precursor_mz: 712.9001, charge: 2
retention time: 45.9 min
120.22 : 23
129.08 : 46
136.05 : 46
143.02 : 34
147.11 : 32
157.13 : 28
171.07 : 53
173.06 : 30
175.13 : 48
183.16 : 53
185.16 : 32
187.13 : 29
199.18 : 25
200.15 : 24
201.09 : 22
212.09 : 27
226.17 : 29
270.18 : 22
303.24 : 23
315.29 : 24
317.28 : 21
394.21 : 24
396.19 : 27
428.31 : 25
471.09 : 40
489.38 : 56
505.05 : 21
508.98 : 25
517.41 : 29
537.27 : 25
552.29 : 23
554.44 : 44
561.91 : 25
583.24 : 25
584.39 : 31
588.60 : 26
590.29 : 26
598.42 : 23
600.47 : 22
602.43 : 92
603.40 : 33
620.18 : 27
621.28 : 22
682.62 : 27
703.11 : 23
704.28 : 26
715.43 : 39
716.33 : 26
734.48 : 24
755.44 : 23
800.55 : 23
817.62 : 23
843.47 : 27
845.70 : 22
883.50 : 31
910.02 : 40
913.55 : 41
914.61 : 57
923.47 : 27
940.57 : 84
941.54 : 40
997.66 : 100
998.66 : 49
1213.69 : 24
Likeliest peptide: LGEQGPQILSVQR 99%
Mods: none | Theoretical neutral mass: 1423.7783 Da | Intensity explained: 37% | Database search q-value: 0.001 | Measured neutral mass: 1423.786 Da | Residues whose order the peaks leave open: L1-G2, E3-Q4, S10-V11
Explained peaks: 175.13 y1+, 303.24 y2+, 489.38 y4+, 602.43 y5+, 715.43 y6+, 843.47 y7+, 940.57 y8+, 471.09 y8++, 997.66 y9+, 171.07 b2+, 428.31 b4+, 157.13 y1-H2O+, 923.47 y8-NH3+, 143.02 a2+, 603.40 y5+ M+1, 941.54 y8+ M+1, 998.66 y9+ M+1

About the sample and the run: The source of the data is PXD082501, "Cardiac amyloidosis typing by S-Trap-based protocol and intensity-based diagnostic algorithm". Sample organism: Homo sapiens. Sample conditions: material: endomyocardial biopsy, amyloid-rich microdissected area; clinical group: cardiac amyloidosis; extract: S-Trap tryptic digest. Proteolysis was carried out with trypsin. Acquired on Orbitrap Fusion with HCD. Low-resolution MS/MS; allow 0.5 m/z on fragment masses.